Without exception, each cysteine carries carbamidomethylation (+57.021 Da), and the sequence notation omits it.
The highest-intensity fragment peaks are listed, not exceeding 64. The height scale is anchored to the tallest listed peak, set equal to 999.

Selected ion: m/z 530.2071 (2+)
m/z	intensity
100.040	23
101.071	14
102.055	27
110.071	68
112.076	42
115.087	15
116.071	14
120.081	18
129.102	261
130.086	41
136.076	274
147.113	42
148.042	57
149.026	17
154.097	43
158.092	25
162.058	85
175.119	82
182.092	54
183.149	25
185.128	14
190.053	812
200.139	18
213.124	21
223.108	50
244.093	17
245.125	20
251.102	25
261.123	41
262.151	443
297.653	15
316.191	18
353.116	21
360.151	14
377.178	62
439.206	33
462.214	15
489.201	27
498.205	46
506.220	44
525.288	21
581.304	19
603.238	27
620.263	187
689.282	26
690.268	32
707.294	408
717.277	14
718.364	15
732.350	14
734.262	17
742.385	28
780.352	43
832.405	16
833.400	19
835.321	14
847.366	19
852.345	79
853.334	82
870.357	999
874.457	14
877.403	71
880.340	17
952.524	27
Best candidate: [+42.0106]-M[+15.9949]YSNEDSR [99%]
Formula: C41H62N12O19S
Mass error: +2.0 ppm
Backbone bonds with an ion: 7 of 7
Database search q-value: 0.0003
Source protein: Isoform 10 of Sorbin and SH3 domain-containing protein 2 (SORBS2, O94875-10)
Taxon: Homo sapiens
Annotation:
102.06,imm(E)
136.08,imm(Y)
158.09,y1-NH3+
162.06,a1+
175.12,y1+
190.05,b1+
223.11,internal-YS-CO
244.09,internal-NE
245.13,y2-NH3+
251.10,internal-YS
262.15,y2+
353.12,b2+
360.15,y3-NH3+
377.18,y3+
498.21,precursor-CH4SO++
506.22,y4+
603.24,y5-NH3+
620.26,y5+
689.28,y6-H2O+
690.27,y6-NH3+
707.29,y6+
734.26,b6-CH4SO+
852.35,y7-H2O+
853.33,y7-NH3+
870.36,y7+

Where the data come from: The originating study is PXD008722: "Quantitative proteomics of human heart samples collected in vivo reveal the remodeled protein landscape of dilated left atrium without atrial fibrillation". The sample comes from Homo sapiens. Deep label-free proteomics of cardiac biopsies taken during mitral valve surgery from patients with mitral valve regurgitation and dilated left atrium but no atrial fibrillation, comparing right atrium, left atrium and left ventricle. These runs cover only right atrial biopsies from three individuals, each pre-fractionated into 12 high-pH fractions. The proteins underwent trypsin digestion. Mass spectrometer Q Exactive, fragmentation HCD.